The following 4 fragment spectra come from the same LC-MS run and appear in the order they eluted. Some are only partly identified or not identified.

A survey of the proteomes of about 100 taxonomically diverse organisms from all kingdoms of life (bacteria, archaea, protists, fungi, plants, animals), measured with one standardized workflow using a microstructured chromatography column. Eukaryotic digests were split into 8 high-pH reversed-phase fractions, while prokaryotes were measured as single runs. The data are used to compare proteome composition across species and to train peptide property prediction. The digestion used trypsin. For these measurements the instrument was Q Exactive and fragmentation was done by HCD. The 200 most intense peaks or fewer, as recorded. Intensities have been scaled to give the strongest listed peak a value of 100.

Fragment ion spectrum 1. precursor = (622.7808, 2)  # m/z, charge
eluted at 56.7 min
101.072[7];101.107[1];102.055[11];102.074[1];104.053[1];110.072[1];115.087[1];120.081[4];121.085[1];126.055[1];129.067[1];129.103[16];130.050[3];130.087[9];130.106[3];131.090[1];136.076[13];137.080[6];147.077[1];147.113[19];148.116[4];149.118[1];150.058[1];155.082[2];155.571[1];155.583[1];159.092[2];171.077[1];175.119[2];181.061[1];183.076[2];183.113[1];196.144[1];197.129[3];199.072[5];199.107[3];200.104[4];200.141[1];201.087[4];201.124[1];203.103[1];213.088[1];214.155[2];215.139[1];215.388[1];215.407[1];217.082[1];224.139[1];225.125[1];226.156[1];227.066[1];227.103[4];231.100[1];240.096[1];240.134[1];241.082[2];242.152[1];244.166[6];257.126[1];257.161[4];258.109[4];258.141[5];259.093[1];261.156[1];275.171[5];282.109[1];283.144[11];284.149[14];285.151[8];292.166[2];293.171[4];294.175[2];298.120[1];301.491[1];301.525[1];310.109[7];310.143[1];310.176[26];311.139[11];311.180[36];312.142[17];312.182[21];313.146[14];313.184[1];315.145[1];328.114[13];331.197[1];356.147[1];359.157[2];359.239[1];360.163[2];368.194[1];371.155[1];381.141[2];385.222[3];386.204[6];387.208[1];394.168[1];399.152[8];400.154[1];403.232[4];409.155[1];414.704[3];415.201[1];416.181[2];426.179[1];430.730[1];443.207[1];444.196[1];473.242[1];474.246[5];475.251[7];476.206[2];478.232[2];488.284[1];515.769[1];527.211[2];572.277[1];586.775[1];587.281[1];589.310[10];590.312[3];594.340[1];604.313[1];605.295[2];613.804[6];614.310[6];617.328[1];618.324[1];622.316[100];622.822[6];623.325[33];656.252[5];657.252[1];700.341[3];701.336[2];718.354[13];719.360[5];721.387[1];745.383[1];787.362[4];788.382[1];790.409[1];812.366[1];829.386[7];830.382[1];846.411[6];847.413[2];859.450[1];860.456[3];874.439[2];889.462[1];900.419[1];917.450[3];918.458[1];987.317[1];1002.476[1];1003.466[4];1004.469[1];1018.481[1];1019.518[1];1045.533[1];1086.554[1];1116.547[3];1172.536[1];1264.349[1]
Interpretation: ES[Dehydrated]EAQEWQQK (prob. 40%) or ESE[Dehydrated]AQEWQQK (prob. 35%) or E[Dehydrated]SEAQEWQQK (prob. 15%)
From protein: Moesin (MSN, A0A1D5NYK7); Measured neutral mass: 1243.547 Da
Assignments under the best match: imm Q (101.07) | imm K (101.11) | a1 (102.06) | imm Q M+1 (102.07) | y1-H2O (129.10) | y1-NH3 (130.09) | y1-H2O M+1 (130.11) | y1-NH3 M+1 (131.09) | y1 (147.11) | y1 M+1 (148.12) | imm W (159.09) | a2 (171.08) | b2-H2O (181.06) | b2 (199.07) | y2-H2O (257.16) | y2 (275.17) | b3 (328.11) | a4 (371.16) | b4-H2O (381.14) | y3-H2O (385.22) | y3-NH3 (386.20) | y3-NH3 M+1 (387.21) | b4 (399.15) | b4 M+1 (400.15) | y3 (403.23) | y6-H2O(2+) (414.70) | internal WQQ (443.21) | b5 (527.21) | y4 (589.31) | y4 M+1 (590.31) | b6 (656.25) | b6 M+1 (657.25) | y5-H2O (700.34) | y5 (718.35) | y5 M+1 (719.36) | y6-NH3 (829.39) | y6-NH3 M+1 (830.38) | y6 (846.41) | y6 M+1 (847.41) | y7-NH3 (900.42) | y7 (917.45) | y7 M+1 (918.46)

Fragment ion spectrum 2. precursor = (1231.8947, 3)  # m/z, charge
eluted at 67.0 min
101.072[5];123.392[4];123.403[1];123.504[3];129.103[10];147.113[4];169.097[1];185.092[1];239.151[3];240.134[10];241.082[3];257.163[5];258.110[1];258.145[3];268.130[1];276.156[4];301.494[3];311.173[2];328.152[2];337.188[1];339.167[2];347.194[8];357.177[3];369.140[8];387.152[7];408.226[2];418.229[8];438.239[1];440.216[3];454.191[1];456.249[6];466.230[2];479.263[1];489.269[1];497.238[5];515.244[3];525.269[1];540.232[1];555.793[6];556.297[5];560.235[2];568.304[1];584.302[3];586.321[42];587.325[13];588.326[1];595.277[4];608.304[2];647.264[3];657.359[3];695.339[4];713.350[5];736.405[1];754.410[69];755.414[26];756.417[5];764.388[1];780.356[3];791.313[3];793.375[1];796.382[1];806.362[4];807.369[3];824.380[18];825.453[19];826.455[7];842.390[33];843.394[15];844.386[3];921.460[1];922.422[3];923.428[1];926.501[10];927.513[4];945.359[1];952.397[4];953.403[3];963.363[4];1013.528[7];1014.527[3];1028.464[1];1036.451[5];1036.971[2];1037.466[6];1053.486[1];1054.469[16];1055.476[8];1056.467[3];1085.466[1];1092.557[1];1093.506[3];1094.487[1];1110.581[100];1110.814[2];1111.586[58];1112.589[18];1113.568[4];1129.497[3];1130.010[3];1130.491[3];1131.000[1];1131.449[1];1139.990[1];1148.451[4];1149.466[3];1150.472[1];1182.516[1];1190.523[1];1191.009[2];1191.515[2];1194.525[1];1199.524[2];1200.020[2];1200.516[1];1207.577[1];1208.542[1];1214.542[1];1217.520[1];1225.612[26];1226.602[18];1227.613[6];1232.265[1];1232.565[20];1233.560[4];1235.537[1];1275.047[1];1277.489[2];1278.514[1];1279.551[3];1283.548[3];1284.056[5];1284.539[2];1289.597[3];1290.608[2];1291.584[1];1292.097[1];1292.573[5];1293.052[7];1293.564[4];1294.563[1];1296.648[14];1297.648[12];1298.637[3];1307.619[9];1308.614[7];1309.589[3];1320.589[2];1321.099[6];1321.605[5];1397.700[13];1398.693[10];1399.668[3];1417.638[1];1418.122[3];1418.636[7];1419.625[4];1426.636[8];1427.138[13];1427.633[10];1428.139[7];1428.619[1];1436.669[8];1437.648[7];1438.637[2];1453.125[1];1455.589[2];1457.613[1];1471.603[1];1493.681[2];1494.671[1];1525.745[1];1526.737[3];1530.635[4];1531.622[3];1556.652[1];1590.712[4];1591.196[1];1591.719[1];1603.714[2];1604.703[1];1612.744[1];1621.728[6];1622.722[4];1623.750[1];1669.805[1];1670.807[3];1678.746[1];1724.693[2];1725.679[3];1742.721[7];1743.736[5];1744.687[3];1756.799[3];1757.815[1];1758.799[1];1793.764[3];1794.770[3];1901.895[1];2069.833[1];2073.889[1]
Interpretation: EEQKPTEPN[Deamidated]GPVEGQGDGSSGSQTADPSTAPAPAAAEK (prob. 98%)
Molecular formula: C151H237N43O65; Cleavages seen: 30 of 37; From protein: Heat shock 70 kDa protein 4 (HSPA4, A0A1D5PPF8); Measured neutral mass: 3692.662 Da
Assignments: imm Q (101.07) | y1-H2O (129.10) | y1 (147.11) | internal AP (169.10) | internal PS (185.09) | internal APA (240.13) | b2-H2O (241.08) | internal QK (257.16) | internal EQ (258.11) | y2-H2O (258.15) | y2 (276.16) | internal APAA (311.17) | internal PTE (328.15) | internal APAP (337.19) | y3 (347.19) | b6(2+) (357.18) | b3-H2O (369.14) | b3 (387.15) | internal PAPAA (408.23) | y4 (418.23) | internal PAAAE (440.22) | internal KPTE (456.25) | internal PN[Deamidated]GPV (466.23) | internal PAPAAA (479.26) | y5 (489.27) | b4-H2O (497.24) | b4 (515.24) | internal PSTAPA (525.27) | internal PTEPN[Deamidated] (540.23) | y12(2+) (555.79) | y12(2+) M+1 (556.30) | y6-H2O (568.30) | y6 (586.32) | y6 M+1 (587.33) | y6 M+2 (588.33) | b5-NH3 (595.28) | y7 (657.36) | b6-H2O (695.34) | b6 (713.35) | y8-H2O (736.41) | y8 (754.41) | y8 M+1 (755.41) | y8 M+2 (756.42) | b7-H2O (824.38) | y9 (825.45) | y9 M+1 (826.46) | b7 (842.39) | b7 M+1 (843.39) | y20(2+) (922.42) | y10 (926.50) | y11 (1013.53) | y11 M+1 (1014.53) | y23-NH3(2+) (1028.46) | b9-H2O (1036.45) | y23(2+) (1036.97) | b9 (1054.47) | b9 M+1 (1055.48) | y12-H2O (1092.56) | y12 (1110.58) | y12 M+1 (1111.59) | y12 M+2 (1112.59) | y25(2+) (1129.50) | b23-H2O(2+) (1139.99) | b11-H2O (1190.52) | b24-NH3(2+) (1191.01) | b24-NH3(2+) M+1 (1191.52) | b24(2+) (1199.52) | b24(2+) M+1 (1200.02) | b24(2+) M+2 (1200.52) | y13-H2O (1207.58) | b11 (1208.54) | y13 (1225.61) | b26-H2O(2+) (1283.55) | b26-H2O(2+) M+1 (1284.06) | b12-H2O (1289.60) | b12-H2O M+1 (1290.61) | b26(2+) (1292.57) | y14 (1296.65) | y14 M+1 (1297.65) | b12 (1307.62) | b12 M+1 (1308.61) | y29(2+) (1320.59) | y29(2+) M+1 (1321.10) | y29(2+) M+2 (1321.61) | y15 (1397.70) | y15 M+1 (1398.69) | y31-H2O(2+) (1417.64) | y31-NH3(2+) (1418.12) | b13-H2O (1418.64) | y31(2+) (1426.64) | y31(2+) M+1 (1427.14) | y31(2+) M+2 (1427.63) | y31(2+) M+3 (1428.14) | b13 (1436.67) | b14 (1493.68) | b14 M+1 (1494.67) | y16 (1525.75) | b15-H2O (1603.71) | b15 (1621.73) | b15 M+1 (1622.72) | y18 (1669.81) | b16 (1678.75) | b17 (1793.76) | b17 M+1 (1794.77)

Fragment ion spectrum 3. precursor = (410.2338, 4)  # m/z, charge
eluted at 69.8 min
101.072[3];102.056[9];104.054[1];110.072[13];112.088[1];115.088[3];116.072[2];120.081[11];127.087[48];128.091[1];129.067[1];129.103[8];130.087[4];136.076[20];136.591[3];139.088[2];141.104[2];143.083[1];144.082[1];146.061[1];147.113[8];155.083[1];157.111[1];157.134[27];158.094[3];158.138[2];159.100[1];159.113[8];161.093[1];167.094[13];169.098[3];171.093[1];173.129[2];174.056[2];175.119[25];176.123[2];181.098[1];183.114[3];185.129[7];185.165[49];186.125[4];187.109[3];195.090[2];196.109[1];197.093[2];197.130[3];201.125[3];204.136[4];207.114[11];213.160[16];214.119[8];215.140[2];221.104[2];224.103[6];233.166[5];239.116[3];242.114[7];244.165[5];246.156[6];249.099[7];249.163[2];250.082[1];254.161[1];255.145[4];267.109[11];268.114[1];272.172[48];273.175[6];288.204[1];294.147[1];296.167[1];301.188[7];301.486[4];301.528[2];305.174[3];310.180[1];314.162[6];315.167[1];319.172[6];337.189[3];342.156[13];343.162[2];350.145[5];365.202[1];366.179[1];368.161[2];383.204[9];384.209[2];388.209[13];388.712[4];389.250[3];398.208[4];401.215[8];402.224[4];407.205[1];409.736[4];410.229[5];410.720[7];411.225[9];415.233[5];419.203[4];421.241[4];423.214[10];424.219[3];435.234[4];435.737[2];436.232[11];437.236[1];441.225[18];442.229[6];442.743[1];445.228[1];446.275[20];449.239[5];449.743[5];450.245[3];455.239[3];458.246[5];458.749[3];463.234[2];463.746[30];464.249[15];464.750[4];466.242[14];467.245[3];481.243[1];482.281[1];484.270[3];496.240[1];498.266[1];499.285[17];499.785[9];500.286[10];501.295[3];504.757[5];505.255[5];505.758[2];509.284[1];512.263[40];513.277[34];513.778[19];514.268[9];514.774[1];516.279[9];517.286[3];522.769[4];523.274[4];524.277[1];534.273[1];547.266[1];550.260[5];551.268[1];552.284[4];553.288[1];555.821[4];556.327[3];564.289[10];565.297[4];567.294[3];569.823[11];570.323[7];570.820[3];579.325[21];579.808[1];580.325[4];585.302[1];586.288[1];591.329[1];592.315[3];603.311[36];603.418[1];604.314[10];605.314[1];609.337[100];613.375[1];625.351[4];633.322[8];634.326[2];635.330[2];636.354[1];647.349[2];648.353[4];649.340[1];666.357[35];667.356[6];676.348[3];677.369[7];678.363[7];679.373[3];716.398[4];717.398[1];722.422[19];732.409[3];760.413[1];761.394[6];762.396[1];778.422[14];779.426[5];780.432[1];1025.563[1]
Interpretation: LFK[Carbamidomethyl]GQTHGVIVEPR (prob. 35%) or [Carbamidomethyl]-LFKGQTHGVIVEPR (prob. 20%) or LFKGQTH[Carbamidomethyl]GVIVEPR (prob. 15%) or other (prob. 30%)
Measured neutral mass: 1636.906 Da
Assignments under the best match: imm Q (101.07) | imm E (102.06) | imm H (110.07) | imm R-NH3 (112.09) | imm F (120.08) | y2(2+) (136.59) | y1-NH3 (158.09) | y1 (175.12) | y1 M+1 (176.12) | a2 (233.17) | y2-H2O (254.16) | y2-NH3 (255.15) | y2 (272.17) | y2 M+1 (273.18) | y3-H2O (383.20) | y3-H2O M+1 (384.21) | y3 (401.22) | b7(2+) (435.23) | b7(2+) M+1 (435.74) | b3 (446.28) | b8-NH3(2+) (455.24) | b8(2+) (463.75) | b8(2+) M+1 (464.25) | b8(2+) M+2 (464.75) | b9(2+) (513.28) | b9(2+) M+1 (513.78) | b10(2+) (569.82) | b10(2+) M+1 (570.32) | b10(2+) M+2 (570.82) | y5 (613.38) | b6 (732.41) | b9 (1025.56)

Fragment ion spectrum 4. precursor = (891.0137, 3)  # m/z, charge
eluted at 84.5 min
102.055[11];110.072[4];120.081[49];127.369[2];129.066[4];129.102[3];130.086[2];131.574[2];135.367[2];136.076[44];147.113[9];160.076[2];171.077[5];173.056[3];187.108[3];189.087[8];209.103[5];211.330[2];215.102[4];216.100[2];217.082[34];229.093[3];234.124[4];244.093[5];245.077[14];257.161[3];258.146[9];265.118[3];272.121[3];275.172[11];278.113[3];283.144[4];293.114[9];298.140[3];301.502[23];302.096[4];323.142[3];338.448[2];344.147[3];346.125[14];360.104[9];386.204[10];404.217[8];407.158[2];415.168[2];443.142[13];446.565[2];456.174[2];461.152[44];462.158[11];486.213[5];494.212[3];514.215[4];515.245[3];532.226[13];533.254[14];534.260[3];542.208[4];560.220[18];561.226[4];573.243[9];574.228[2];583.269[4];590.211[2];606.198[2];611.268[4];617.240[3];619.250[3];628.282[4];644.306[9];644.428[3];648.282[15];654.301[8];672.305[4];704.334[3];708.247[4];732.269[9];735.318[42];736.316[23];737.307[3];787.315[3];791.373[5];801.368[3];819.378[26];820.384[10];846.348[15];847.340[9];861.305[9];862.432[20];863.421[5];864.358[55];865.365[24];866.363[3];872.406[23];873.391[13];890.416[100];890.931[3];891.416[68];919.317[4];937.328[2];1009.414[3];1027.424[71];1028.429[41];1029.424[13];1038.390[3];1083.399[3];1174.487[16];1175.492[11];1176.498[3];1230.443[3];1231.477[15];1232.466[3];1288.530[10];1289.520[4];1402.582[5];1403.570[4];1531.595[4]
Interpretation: TDEDVGDEYNENNFYESDEEQK via the M+2 peak (prob. 80%) or TDEDVGDEYN[Deamidated]ENNFYESDEEQK via the M+1 peak (prob. 15%)
From protein: AP-3 complex subunit beta (AP3B1, A0A8V0YIV3); Measured neutral mass: 2670.019 Da (M+2 peak)
Assignments under the best match: imm E (102.06) | imm F (120.08) | y1-H2O (129.10) | y1-NH3 (130.09) | imm Y (136.08) | y1 (147.11) | internal GD (173.06) | internal DV-CO (187.11) | a2 (189.09) | internal DV (215.10) | internal NE-CO (216.10) | b2 (217.08) | internal NN (229.09) | internal NE (244.09) | internal DE (245.08) | y2-H2O (257.16) | y2-NH3 (258.15) | internal EY-CO (265.12) | y2 (275.17) | internal YN (278.11) | internal EY (293.11) | internal GDE (302.10) | internal EDV (344.15) | b3 (346.13) | internal DED (360.10) | y3-H2O (386.20) | y3 (404.22) | internal EYN (407.16) | b4-H2O (443.14) | b4 (461.15) | b4 M+1 (462.16) | y8(2+) (514.22) | y4-H2O (515.25) | a5 (532.23) | y4 (533.25) | y4 M+1 (534.26) | b5-H2O (542.21) | b5 (560.22) | b5 M+1 (561.23) | b6 (617.24) | y5 (648.28) | b7 (732.27) | y6 (735.32) | y6 M+1 (736.32) | y7-H2O (846.35) | y7-NH3 (847.34) | b8 (861.31) | y7 (864.36) | y7 M+1 (865.37) | y7 M+2 (866.36) | y8-H2O (1009.41) | y8 (1027.42) | y8 M+1 (1028.43) | y8 M+2 (1029.42) | y9 (1174.49) | y9 M+1 (1175.49) | y9 M+2 (1176.50) | y10 (1288.53) | y11 (1402.58) | y12 (1531.60)